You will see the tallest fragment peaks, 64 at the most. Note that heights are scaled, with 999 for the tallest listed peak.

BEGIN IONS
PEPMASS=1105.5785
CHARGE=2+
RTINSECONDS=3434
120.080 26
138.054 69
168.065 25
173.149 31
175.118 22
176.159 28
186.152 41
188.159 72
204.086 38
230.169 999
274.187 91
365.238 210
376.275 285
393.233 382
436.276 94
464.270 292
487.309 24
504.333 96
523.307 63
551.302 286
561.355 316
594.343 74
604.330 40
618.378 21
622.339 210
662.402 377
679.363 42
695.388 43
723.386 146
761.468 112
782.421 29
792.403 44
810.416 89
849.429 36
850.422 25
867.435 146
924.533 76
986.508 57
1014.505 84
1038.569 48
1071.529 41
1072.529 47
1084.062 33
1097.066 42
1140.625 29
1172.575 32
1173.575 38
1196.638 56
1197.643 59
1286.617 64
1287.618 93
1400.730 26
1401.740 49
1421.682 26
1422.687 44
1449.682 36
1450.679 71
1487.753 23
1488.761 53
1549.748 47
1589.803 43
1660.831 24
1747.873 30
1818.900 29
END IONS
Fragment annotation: 376.275 y1, 504.333 y2, 561.355 y3, 662.402 y4, 761.468 y5, 924.533 y6, 1038.569 y7, 1196.638 y9, 1400.730 y11, 1487.753 y12, 393.233 b1, 464.270 b2, 551.302 b3, 622.339 b4, 723.386 b5, 810.416 b6, 867.435 b7, 1014.505 b8, 1071.529 b9, 1172.575 b10, 1286.617 b11, 1449.682 b12, 487.309 y2-NH3, 604.330 b4-H2O, 792.403 b6-H2O, 849.429 b7-H2O, 365.238 a1, 436.276 a2, 523.307 a3, 594.343 a4, 695.388 a5, 782.421 a6, 986.508 a8, 1421.682 a12, 1097.066 p-NH3 2+, 120.080 immonium F, 230.169 cleaved tag, 1072.529 b9 iso1, 1173.575 b10 iso1, 1197.643 y9 iso1, 1287.618 b11 iso1, 1422.687 a12 iso1
Suggested sequence: [TMT6plex]-YASATSGFGTNYVTGQK[TMT6plex]
Posterior probability: 99%
Chemical formula: C93[13C]8H154N22[15N]2O31
Mass error: +0.2 ppm
Explained intensity: 85%
Backbone bonds with an ion: 16 of 16
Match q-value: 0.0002
Protein match: 3-keto-steroid reductase/17-beta-hydroxysteroid dehydrogenase 7 (Hsd17b7, O88736)
Protein positions: 285-301
Species: Mus musculus
Observed mass: 2209.142 Da
Residues the ladder does not order: none

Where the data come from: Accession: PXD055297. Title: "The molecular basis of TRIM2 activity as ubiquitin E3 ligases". Species in the dataset: Homo sapiens and Mus musculus. Sample details: method: TMT isobaric labelling, high pH reversed-phase fractionation, nanoLC-MS/MS DDA; fraction: fraction 3. The peptides come from proteins digested with trypsin. Precursors were fragmented using HCD.